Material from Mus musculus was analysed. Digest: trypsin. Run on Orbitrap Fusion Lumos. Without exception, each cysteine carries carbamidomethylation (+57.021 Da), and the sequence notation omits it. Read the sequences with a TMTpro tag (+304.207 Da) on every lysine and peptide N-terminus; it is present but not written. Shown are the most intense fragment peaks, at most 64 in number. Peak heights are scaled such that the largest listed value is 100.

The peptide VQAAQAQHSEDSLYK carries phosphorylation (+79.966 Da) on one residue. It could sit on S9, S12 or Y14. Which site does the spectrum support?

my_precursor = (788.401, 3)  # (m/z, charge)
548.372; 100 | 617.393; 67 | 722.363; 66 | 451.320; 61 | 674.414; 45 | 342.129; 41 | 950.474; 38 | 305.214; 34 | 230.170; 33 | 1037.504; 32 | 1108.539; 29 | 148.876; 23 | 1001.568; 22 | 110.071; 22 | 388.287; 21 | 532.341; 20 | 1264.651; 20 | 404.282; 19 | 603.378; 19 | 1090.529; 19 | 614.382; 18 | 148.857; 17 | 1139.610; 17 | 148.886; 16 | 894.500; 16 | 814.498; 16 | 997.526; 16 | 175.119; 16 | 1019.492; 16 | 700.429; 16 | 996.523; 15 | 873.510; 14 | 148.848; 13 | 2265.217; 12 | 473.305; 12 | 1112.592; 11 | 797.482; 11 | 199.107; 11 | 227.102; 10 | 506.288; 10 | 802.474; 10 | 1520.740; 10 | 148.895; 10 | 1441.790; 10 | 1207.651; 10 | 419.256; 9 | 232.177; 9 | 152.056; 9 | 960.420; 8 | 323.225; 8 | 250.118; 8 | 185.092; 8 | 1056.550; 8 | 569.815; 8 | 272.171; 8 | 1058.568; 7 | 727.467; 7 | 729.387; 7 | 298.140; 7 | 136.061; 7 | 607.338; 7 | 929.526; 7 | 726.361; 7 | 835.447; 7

The modification must be on S9, not on S12, to fit y4 at 814.498, y5 at 929.526 and y6 at 1058.568. There is a fit between y2 at 614.382, y4 at 814.498 and y6 at 1058.568 and S9, and none between y2 at 614.382, y4 at 814.498 and y6 at 1058.568 and Y14. S9 is the site: VQAAQAQHS[Phospho]EDSLYK.

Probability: 99%
Peak identities:
451.320	y1 +K
614.382	y2 +Y
727.467	y3 +L
814.498	y4 +S
929.526	y5 +D
1058.568	y6 +E
404.282	b1 +V
532.341	b2 +Q
603.378	b3 +A
674.414	b4 +A
802.474	b5 +Q
873.510	b6 +A
1001.568	b7 +Q
569.815	b8^2+ +H
1264.651	y8-98
1207.651	b9-98
726.361	b11-98^2+
110.071	imm H
305.214	cleaved tag